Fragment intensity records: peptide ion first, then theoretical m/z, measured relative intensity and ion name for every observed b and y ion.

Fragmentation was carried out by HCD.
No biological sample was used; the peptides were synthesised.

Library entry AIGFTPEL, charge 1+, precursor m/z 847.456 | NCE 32
185.128[10] b2;
242.150[14] b3;
261.145[5] y2;
358.197[100] y3;
389.218[5] b4;
459.245[24] y4;
490.266[9] b5

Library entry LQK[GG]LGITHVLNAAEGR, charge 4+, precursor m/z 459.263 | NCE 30
175.119[9] y1;
216.614[4] y4²⁺;
232.140[37] y2;
242.150[20] b2;
242.648[3] b3²⁺;
252.132[1] y5²⁺;
299.190[1] b4²⁺;
361.183[100] y3;
432.220[36] y4;
483.759[5] y9²⁺;
484.288[12] b3;
503.257[8] y5;
531.634[2] y14³⁺;
534.283[6] y10²⁺;
552.830[15] b9²⁺;
590.825[1] y11²⁺;
597.372[4] b4;
609.372[17] b10²⁺;
617.300[9] y6;
619.336[13] y12²⁺;
654.393[2] b5;
666.393[22] b11²⁺;
675.878[4] y13²⁺;
701.912[14] b12²⁺;
730.384[10] y7;
767.477[1] b6;
829.453[6] y8;
830.462[2] b15²⁺;
868.525[1] b7;
1005.584[1] b8;
1104.652[1] b9

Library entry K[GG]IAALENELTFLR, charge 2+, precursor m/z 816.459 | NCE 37
175.119[19] y1;
288.203[6] y2;
356.229[7] b2;
427.266[8] b3;
435.271[8] y3;
498.303[3] b4;
536.319[8] y4;
611.388[3] b5;
649.403[11] y5;
778.446[5] y6;
892.489[20] y7;
1021.531[25] y8;
1134.615[28] y9;
1205.652[38] y10;
1276.690[100] y11;
1389.774[13] y12

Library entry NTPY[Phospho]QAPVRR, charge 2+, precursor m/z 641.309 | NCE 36
175.119[28] y1;
216.098[9] b2;
299.693[1] y5²⁺;
331.220[4] y2;
363.722[10] y6²⁺;
430.288[1] y3;
485.237[4] y7²⁺;
527.341[25] y4;
533.763[100] y8²⁺;
584.287[12] y9²⁺;
598.378[13] y5;
726.437[4] y6;
969.467[8] y7;
1066.519[38] y8;
1107.498[4] b9

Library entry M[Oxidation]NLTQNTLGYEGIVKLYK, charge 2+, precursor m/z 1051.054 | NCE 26
147.113[6] y1;
262.086[45] b2;
310.176[36] y2;
375.170[47] b3;
423.260[39] y3;
476.217[15] b4;
551.355[28] y4;
604.276[13] b5;
650.424[24] y5;
718.319[11] b6;
820.529[47] y7;
863.972[28] y15²⁺;
896.469[18] b16²⁺;
920.514[52] y16²⁺;
932.451[12] b8;
949.572[18] y8;
977.536[14] y17²⁺;
978.001[15] b17²⁺;
1112.635[27] y9;
1169.656[100] y10;
1282.741[55] y11;
1383.788[35] y12;
1497.831[56] y13;
1625.890[42] y14;
1726.937[51] y15;
1791.931[16] b16

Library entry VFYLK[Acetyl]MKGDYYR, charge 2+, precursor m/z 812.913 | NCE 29
175.119[17] y1;
247.144[77] b2;
338.182[3] y2;
410.207[58] b3;
501.246[53] y3;
523.292[16] b4;
551.771[30] y8²⁺;
608.313[40] y9²⁺;
616.273[10] y4;
673.294[80] y5;
689.845[100] y10²⁺;
693.397[19] b5;
763.379[45] y11²⁺;
801.389[59] y6;
824.438[6] b6;
932.429[100] y7;
1009.554[2] b8;
1102.535[81] y8;
1124.581[12] b9;
1215.619[43] y9;
1287.644[2] b10;
1378.682[29] y10

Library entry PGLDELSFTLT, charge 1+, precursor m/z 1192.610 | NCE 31
155.081[16] b2;
268.166[20] b3;
383.193[100] b4;
512.235[73] b5;
625.319[46] b6;
712.351[28] b7;
859.420[15] b8;
960.467[19] b9;
1073.551[11] b10

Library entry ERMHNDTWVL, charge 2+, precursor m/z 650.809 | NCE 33
132.102[7] y1;
231.170[22] y2;
286.151[12] b2;
334.650[15] b5²⁺;
392.164[91] b6²⁺;
417.191[4] b3;
442.688[85] b7²⁺;
535.727[46] b8²⁺;
554.250[28] b4;
585.261[3] b9²⁺;
668.293[13] b5;
783.320[78] b6;
884.368[100] b7;
1070.447[49] b8;
1169.516[6] b9

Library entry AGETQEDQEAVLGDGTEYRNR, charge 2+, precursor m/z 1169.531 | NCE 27
175.119[5] y1;
289.162[3] y2;
359.156[2] b4;
608.326[13] y4;
616.257[2] b6;
675.842[2] y12²⁺;
731.284[8] b7;
804.392[100] y14²⁺;
859.343[2] b8;
861.906[15] y15²⁺;
895.438[89] y7;
988.385[9] b9;
1040.980[19] y18²⁺;
1059.422[8] b10;
1105.501[4] y19²⁺;
1134.012[3] y20²⁺;
1158.491[12] b11;
1180.571[4] y10;
1271.575[9] b12;
1350.676[4] y12;
1443.623[27] b14;
1607.777[4] y14